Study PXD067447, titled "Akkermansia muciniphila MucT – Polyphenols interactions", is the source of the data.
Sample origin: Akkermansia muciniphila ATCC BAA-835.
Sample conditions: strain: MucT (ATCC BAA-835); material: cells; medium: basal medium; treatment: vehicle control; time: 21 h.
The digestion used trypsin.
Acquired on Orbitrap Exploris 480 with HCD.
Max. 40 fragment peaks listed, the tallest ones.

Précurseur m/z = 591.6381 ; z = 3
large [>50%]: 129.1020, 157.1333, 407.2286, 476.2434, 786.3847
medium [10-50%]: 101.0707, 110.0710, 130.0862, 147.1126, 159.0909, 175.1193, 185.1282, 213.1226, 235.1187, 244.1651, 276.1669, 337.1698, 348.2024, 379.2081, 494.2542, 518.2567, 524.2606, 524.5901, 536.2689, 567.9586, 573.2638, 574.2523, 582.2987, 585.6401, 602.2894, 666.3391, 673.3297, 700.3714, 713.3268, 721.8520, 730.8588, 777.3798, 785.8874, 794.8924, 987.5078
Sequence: ALQEKTDWKHEPYK (confidence 99%)
Chemical formula: C81H121N21O24; Monoisotopic mass: 1771.8893 Da; Bond coverage: 10 of 13; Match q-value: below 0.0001; Measured neutral mass: 1771.892 Da; Order not fixed by the main ion series: T6-D7, W8-K9, P12-Y13
Ions assigned:
mz,ion
147.1126,y1+
407.2286,y3+
536.2689,y4+
673.3297,y5+
337.1698,y5++
987.5078,y7+
494.2542,y7++
602.2894,y9++
666.3391,y10++
730.8588,y11++
794.8924,y12++
567.9586,y13+++
185.1282,b2+
786.3847,b7+
129.1020,y1-H2O+
130.0862,y1-NH3+
518.2567,y4-H2O+
721.8520,y11-H2O++
785.8874,y12-H2O++
157.1333,a2+
585.6401,prec-H2O+++
101.0707,imm Q
110.0710,imm H
159.0909,imm W